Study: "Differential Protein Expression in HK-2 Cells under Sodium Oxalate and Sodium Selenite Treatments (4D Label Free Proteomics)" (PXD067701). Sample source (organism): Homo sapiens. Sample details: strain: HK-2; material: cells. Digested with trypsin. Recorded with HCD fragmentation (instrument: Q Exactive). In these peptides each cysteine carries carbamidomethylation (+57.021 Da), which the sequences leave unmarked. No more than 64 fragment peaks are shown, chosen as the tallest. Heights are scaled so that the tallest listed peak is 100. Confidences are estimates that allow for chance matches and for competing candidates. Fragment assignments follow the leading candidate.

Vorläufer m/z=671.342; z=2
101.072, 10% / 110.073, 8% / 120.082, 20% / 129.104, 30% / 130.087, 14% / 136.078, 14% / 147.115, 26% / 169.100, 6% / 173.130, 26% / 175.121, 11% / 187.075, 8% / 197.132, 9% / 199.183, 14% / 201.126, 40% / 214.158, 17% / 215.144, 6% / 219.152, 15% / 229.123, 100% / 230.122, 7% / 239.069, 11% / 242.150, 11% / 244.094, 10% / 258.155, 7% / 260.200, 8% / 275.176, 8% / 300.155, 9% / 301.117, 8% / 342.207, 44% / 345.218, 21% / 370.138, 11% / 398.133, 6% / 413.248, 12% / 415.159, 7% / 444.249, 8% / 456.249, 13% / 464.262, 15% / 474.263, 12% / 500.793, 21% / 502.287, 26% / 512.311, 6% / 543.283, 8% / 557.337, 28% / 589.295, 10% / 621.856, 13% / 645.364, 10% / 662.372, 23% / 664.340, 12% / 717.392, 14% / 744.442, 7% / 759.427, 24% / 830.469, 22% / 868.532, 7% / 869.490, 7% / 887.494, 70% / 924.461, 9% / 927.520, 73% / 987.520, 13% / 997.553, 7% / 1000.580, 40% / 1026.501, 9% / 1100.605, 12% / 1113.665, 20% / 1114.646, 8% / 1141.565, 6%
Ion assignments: 175.121 y(1)+ +R, 502.287 y(4)+ +PMV, 759.427 y(7)+ +SGL, 830.469 y(8)+ +A, 927.520 y(9)+ +P, 464.262 y(9)++, 187.075 b(2)+ +DA, 244.094 b(3)+ +G, 301.117 b(4)+ +G, 415.159 b(5)+ +N, 398.133 b(5)-NH3+
Candidate peptides:
  DAGGNPASGLPMVR (confidence 99%)
Calculated mass: 1340.6507 Da; Matched intensity: 19%; Protein match: Rho guanine nucleotide exchange factor 16 (ARHGEF16, Q5VV41); Protein positions: 26-39; Cleavage: one end was not made by the enzyme